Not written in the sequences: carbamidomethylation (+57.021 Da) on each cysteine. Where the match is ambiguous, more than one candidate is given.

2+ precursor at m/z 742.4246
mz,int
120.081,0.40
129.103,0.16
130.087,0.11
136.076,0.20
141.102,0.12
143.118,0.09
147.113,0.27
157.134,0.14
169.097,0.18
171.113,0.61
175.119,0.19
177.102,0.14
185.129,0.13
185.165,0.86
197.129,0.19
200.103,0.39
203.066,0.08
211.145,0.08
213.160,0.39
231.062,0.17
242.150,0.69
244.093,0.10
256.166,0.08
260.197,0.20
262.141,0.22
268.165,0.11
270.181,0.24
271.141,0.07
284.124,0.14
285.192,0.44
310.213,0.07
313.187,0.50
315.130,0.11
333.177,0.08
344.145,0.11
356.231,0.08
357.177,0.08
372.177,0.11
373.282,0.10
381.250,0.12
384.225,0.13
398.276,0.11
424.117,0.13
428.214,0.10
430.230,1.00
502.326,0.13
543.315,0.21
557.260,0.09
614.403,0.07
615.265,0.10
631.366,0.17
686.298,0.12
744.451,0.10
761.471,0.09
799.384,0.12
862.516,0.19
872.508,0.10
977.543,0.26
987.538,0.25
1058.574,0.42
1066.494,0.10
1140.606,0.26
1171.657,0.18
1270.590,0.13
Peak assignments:
y1: 147.113
y2: 260.197
y3: 373.282
y4: 502.326
y5: 631.366
y6: 744.451
y7: 872.508
y8: 987.538
y9: 1058.574
y10: 1171.657
b2: 171.113
b3: 242.150
b4: 313.187
y1-H2O: 129.103
y1-NH3: 130.087
a2: 143.118
a4: 285.192
int. GAA: 200.103
int. AAL: 256.166
int. ADQ: 315.130
int. DQI: 357.177
int. IEE: 372.177
int. LADQ: 428.214
Assignment: IGAALADQIEEILK - 99%
Bond coverage: 12 of 13; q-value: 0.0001; Taxon: Caenorhabditis elegans; Residues whose order the peaks leave open: I1-G2

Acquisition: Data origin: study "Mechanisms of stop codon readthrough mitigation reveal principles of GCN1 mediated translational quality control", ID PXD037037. Species in the dataset: Caenorhabditis elegans and Homo sapiens. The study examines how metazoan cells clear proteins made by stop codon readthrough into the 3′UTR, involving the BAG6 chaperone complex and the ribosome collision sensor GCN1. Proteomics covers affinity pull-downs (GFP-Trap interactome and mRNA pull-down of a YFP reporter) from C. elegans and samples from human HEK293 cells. Cleavage enzyme: trypsin. Instrument used: Q Exactive HF. Fragmentation used: HCD.